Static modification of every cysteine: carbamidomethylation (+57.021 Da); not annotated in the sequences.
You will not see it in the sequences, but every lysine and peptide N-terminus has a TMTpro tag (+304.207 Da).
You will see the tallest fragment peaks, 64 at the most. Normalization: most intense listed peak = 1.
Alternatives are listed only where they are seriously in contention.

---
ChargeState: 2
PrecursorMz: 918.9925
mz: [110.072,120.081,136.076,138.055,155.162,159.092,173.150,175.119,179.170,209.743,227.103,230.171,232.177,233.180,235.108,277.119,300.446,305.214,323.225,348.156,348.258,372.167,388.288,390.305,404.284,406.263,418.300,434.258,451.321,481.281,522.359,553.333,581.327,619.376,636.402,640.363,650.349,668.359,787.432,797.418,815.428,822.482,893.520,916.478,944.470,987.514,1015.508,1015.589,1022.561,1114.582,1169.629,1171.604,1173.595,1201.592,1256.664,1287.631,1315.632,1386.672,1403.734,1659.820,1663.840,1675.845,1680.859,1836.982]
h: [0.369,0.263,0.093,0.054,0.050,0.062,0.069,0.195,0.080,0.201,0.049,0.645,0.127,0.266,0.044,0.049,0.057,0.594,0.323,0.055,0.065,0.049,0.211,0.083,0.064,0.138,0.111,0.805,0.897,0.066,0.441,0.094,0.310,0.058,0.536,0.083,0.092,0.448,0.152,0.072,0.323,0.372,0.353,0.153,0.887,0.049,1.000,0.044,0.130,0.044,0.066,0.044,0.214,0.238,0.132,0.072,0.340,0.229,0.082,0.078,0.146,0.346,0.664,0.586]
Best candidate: EFSFEAWNAK
Confidence: 0.99
Molecular formula: C74[13C]14H127N15[15N]4O23; Theoretical neutral mass: 1835.9703 Da; Precursor mass error: +0.1 ppm; Share of listed intensity explained: 70%; Bonds covered: 9 of 9; Protein: General transcription factor II-I (GTF2I, P78347); Protein's organism: Homo sapiens; Neutral mass: 1835.970 Da
Ions assigned:
- 451.321: y1
- 522.359: y2
- 636.402: y3
- 822.482: y4
- 893.520: y5
- 1022.561: y6
- 1169.629: y7
- 1256.664: y8
- 1403.734: y9
- 434.258: b1
- 581.327: b2
- 668.359: b3
- 815.428: b4
- 944.470: b5
- 1015.508: b6
- 1201.592: b7
- 1315.632: b8
- 1386.672: b9
- 619.376: y3-NH3
- 650.349: b3-H2O
- 797.418: b4-H2O
- 406.263: a1
- 553.333: a2
- 640.363: a3
- 787.432: a4
- 916.478: a5
- 987.514: a6
- 1173.595: a7
- 1287.631: a8
- 1836.982: precursor
- 235.108: internal FS
- 277.119: internal FE
- 348.156: internal FEA
- 372.167: internal AWN
- 120.081: imm(F)
- 159.092: imm(W)
- 305.214: tag ion

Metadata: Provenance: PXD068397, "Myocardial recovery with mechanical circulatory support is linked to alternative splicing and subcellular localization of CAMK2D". Sample origin: Homo sapiens. The proteins were cleaved with trypsin. Instrument used: Q Exactive HF-X. The peak lists were processed by MaxQuant, which moves fragments of known charge to their 1+ m/z.